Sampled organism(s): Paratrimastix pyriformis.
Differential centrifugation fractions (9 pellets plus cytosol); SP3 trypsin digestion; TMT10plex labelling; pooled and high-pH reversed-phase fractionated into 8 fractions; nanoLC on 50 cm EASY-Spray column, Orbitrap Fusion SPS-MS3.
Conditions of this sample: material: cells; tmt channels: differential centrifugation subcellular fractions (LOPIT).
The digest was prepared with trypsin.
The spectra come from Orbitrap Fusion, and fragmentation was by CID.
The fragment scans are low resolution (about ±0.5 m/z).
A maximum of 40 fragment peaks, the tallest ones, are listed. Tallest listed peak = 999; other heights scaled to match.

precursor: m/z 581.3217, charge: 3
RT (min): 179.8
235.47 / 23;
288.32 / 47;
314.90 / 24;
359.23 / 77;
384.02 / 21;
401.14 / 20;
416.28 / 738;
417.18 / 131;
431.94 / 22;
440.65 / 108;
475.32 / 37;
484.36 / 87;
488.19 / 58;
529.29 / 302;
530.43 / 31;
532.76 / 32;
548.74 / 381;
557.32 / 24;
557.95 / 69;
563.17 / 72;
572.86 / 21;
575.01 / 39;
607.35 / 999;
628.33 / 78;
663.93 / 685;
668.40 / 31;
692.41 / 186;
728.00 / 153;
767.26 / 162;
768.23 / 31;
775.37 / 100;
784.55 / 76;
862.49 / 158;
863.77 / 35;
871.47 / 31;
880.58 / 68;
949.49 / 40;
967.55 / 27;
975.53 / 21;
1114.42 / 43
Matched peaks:
- 288.32: y2 +LR
- 359.23: y3 +A
- 416.28: y4 +G
- 529.29: y5 +L
- 628.33: y6 +V
- 314.90: y6 2+
- 775.37: y7 +F
- 862.49: y8 +S
- 431.94: y8 2+
- 975.53: y9 +I
- 488.19: y9 2+
- 668.40: b3 +[TMT6plex]-YDC[Carbamidomethyl]
- 767.26: b4 +V
- 880.58: b5 +I
- 440.65: b5 2+
- 967.55: b6 +S
- 484.36: b6 2+
- 1114.42: b7 +F
- 557.95: b7 2+
- 607.35: b8 2+ +V
- 663.93: b9 2+ +L
- 692.41: b10 2+ +G
- 728.00: b11 2+ +A
- 784.55: b12 2+ +L
- 949.49: b6-H2O
- 475.32: b6-H2O 2+
- 548.74: b7-H2O 2+
- 417.18: y4 isotope
- 530.43: y5 isotope
- 768.23: b4 isotope
Candidate: [TMT6plex]-YDC[Carbamidomethyl]VISFVLGALR
Chance of being right: 0.99
From protein: Ribonuclease TUDOR 1 (PAPYR_394, A0ABQ8UVL2)
Protein positions: 524-536
Protein's organism: Paratrimastix pyriformis
Neutral mass: 1740.943 Da
Specificity: one end was not made by the enzyme